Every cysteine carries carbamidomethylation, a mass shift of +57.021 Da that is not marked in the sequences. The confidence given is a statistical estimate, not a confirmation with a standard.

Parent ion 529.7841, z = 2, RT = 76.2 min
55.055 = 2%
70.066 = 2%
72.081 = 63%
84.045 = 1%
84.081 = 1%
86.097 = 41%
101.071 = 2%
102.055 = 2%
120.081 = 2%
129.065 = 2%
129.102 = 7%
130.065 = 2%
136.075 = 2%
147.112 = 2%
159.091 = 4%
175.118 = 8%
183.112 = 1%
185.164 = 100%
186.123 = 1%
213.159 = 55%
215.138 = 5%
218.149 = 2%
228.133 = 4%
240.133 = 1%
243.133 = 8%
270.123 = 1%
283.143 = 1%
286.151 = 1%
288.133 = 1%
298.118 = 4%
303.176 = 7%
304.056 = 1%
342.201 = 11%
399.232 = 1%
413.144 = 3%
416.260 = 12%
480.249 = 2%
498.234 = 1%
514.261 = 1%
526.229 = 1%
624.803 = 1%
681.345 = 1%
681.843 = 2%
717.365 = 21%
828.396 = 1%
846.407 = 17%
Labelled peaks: y1 = 175.118 | y2 = 303.176 | y3 = 416.260 | y5 = 717.365 | y6 = 846.407 | y7++ = 480.249 | b2 = 213.159 | b3 = 342.201 | y2-NH3 = 286.151 | y3-NH3 = 399.232 | y4-NH3 = 514.261 | y6-H2O = 828.396 | a2 = 185.164 | internal LE-CO = 215.138 | internal LE = 243.133 | imm V = 72.081 | imm E-H2O = 84.045 | imm L/I = 86.097 | imm Q = 101.071 | imm E = 102.055 | imm W = 159.091
Potential peptides: {"VLEWDLQR": "99%"}
Formula: C48H75N13O14 | Mass error: -1.9 ppm | Intensity explained: 88% | Cleavages seen: 6 of 7 | Source protein: Inositol-3-phosphate synthase (INO1, J9VYL3) | Measured neutral mass: 1057.554 Da | Order taken from the database: W4-D5

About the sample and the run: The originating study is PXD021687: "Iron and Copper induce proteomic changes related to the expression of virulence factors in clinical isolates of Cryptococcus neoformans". Derived from Cryptococcus neoformans VNI. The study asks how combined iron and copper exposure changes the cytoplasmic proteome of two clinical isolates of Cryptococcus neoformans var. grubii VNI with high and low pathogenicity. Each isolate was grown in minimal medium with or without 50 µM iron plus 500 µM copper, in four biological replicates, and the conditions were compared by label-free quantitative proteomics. Cleaved with trypsin. The spectra were recorded on Q Exactive HF.